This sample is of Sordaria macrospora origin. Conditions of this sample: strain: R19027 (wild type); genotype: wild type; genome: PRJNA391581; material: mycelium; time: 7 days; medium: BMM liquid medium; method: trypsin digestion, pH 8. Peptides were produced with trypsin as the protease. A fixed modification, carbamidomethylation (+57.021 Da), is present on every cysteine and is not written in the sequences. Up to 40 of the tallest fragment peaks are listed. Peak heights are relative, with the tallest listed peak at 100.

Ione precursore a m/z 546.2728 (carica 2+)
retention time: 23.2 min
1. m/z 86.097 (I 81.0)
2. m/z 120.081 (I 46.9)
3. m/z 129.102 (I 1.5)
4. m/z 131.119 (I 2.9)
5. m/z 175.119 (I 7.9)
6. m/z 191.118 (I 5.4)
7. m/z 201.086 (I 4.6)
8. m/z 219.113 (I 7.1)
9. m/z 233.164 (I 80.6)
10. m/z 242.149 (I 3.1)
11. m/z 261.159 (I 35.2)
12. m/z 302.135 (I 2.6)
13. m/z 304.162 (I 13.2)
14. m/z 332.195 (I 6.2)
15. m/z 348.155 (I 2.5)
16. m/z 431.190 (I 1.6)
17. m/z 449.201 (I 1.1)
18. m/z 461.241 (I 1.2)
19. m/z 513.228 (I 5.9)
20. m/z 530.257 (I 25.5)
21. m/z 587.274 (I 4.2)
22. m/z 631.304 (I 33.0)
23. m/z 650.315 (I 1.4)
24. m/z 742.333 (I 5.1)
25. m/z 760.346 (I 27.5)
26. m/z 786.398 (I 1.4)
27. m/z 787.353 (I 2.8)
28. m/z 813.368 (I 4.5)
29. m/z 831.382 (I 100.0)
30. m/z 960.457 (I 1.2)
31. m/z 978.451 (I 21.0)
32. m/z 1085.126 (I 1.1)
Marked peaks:
175.119 → y1 +R
304.162 → y2 +E
530.257 → y4 +PE
631.304 → y5 +T
760.346 → y6 +E
831.382 → y7 +A
978.451 → y8 +F
261.159 → b2 +IF
332.195 → b3 +A
461.241 → b4 +E
513.228 → y4-NH3
742.333 → y6-H2O
813.368 → y7-H2O
233.164 → a2
191.118 → internal-FA-CO
201.086 → internal-AE
219.113 → internal-FA
302.135 → internal-AET
348.155 → internal-FAE
449.201 → internal-FAET
86.097 → imm. L/I
120.081 → imm. F
Sequence: IFAETPEER, very high
Modifications: none; Error: +1.4 ppm; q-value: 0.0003; From protein: Protein disulfide-isomerase (SMACR_00384, A0A8S8ZR77); Position in protein: 251-259; Observed mass: 1090.531 Da; Specificity: one end was not made by the enzyme; Stretches of unproven order: P6-E7